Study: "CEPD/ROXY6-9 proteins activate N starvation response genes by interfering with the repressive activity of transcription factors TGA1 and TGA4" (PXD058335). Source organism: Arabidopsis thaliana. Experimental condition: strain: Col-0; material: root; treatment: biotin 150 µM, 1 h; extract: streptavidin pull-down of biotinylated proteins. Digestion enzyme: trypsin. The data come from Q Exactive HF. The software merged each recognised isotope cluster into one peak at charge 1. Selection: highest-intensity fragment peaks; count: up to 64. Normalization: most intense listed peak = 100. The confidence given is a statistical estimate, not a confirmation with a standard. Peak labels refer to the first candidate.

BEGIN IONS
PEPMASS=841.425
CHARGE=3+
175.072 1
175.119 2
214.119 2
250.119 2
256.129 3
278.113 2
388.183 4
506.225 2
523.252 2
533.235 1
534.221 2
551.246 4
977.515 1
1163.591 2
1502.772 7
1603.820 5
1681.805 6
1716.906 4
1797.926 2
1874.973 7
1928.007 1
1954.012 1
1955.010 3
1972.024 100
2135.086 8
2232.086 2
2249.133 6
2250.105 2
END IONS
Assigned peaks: 175.119 y1 +R; 1163.591 y10; 1502.772 y13 +PLE; 1603.820 y14 +T; 1716.906 y15 +L; 1874.973 y17 +GT; 1972.024 y18 +P; 2135.086 y19 +Y; 2249.133 y20 +N; 175.072 b2 +SS; 388.183 b4 +VN; 551.246 b5 +Y; 1954.012 y18-H2O; 1955.010 y18-NH3; 977.515 y18-H2O^2; 256.129 b3-H2O; 533.235 b5-H2O; 534.221 b5-NH3; 523.252 a5; 214.119 int VN; 250.119 int NY-CO; 278.113 int NY
Shortlist:
#1 SSVNYPGTLTPLEPNRPSPQPDR [good]
Modified residues: none
Elemental formula: C109H172N32O37
Share of listed intensity explained: 92%
Bonds covered: 10 of 22
Observed mass: 2521.253 Da
Order not shown by the fragments: G7-T8, P11-E13, P14-D22